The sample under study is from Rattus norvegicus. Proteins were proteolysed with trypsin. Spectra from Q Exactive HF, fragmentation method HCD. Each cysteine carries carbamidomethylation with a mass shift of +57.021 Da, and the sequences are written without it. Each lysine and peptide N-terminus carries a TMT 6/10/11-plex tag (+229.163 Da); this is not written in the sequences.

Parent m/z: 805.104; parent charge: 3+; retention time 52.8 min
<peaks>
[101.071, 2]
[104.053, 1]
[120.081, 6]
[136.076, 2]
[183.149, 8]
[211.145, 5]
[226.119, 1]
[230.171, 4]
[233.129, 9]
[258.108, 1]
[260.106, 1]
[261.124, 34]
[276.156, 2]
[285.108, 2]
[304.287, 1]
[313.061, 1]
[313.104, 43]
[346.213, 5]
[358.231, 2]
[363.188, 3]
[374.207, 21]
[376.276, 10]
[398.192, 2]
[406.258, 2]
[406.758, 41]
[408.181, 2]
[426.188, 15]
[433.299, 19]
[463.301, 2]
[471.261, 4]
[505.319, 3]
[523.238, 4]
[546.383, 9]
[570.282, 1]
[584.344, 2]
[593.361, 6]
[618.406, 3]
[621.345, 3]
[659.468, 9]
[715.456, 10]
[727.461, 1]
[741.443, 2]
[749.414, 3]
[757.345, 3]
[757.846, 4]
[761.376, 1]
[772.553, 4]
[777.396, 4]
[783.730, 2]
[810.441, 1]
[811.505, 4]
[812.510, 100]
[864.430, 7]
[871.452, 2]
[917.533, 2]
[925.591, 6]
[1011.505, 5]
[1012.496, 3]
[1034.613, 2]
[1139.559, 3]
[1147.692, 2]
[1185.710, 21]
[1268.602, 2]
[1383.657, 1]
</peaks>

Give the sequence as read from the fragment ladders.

The neutral mass is 2412.290 Da for the 3+ precursor at m/z 805.104.

Reading from the C-terminal end, the y series starts at water plus a proton (19.018):
y1 376.276: +357.258 = K(+229.16)
y2 433.299: +57.023 = G
y3 546.383: +113.084 = L/I
y4 659.468: +113.085 = L/I
y5 772.553: +113.085 = L/I
Delta mass, final y ion to intact peptide (MH+): 1640.74 = an unread stretch

For the b series, read from the N-terminus and start from a proton (1.007):
b ion 621.345: +620.338 = an unread stretch
b ion 749.414: +128.069 = Q
b ion 864.430: +115.016 = D
b ion 1011.505: +147.075 = F
b ion 1139.559: +128.054 = Q
b ion 1268.602: +129.043 = E

Between the cleavages of b 1268.602 and y 772.553, by the precursor mass: 373.15 = an unread stretch

These steps get as far as {620.338}QDFQE{373.15}LLLGK, leaving the gaps open. Any L could be I.

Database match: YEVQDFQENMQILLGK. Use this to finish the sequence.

620.338 = (+229.16)-YEV (calculated 620.337)
373.15 = NMQ (calculated 373.142)
The whole peptide comes to 2412.276 Da, against 2412.290 measured.

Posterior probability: 99%
Identified fragments:
376.276: y(1) +K
433.299: y(2) +G
546.383: y(3) +L
659.468: y(4) +L
772.553: y(5) +I
621.345: b(3) +YEV
749.414: b(4) +Q
864.430: b(5) +D
1011.505: b(6) +F
1139.559: b(7) +Q
1268.602: b(8) +E
101.071: Q immonium
104.053: M immonium
120.081: F immonium
136.076: Y immonium
230.171: whole tag